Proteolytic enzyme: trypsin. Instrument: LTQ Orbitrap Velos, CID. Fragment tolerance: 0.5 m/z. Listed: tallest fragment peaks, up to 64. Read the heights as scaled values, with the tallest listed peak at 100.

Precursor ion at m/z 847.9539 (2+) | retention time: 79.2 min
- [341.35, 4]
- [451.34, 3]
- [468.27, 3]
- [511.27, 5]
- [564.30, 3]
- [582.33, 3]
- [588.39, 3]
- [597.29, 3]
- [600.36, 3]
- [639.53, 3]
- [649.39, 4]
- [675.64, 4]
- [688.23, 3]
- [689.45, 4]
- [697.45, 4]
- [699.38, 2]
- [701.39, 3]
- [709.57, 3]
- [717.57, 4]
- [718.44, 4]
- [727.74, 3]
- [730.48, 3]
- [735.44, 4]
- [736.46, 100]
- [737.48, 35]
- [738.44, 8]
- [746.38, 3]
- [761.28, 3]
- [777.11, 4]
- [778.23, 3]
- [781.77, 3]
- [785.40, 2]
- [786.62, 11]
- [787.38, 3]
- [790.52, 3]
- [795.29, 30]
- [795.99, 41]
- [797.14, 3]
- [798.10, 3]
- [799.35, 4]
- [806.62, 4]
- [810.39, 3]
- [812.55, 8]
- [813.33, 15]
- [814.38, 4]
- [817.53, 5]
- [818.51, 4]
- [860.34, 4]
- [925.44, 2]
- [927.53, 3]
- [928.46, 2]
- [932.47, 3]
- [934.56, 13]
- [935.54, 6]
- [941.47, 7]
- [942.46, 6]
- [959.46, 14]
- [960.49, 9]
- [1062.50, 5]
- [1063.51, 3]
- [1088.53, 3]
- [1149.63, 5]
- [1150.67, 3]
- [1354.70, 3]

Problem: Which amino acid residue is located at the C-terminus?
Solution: Lysine, symbol K.

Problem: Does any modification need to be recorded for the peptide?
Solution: Yes, record a heavy SILAC label on K16.

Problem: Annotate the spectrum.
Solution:
341.35  y3+
511.27  y5+
718.44  y7-H2O+
736.46  y7+
737.48  y7+ iso1
761.28  b7+
817.53  y8-H2O+
860.34  b8+
934.56  y9+
935.54  y9+ iso1
941.47  b9-H2O+
959.46  b9+
960.49  b9+ iso1
1149.63  y11+
1150.67  y11+ iso1
1354.70  b13+

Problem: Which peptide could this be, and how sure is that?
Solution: IEESSSQVVPQGISVK(+8)
Estimated confidence: 0.99

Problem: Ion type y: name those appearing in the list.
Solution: y3, y5, y7, y9 and y11.

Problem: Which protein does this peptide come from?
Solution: Microtubule-actin cross-linking factor 1, isoforms 1/2/3/4/5 (MACF1, Q9UPN3), residues 3046 to 3061.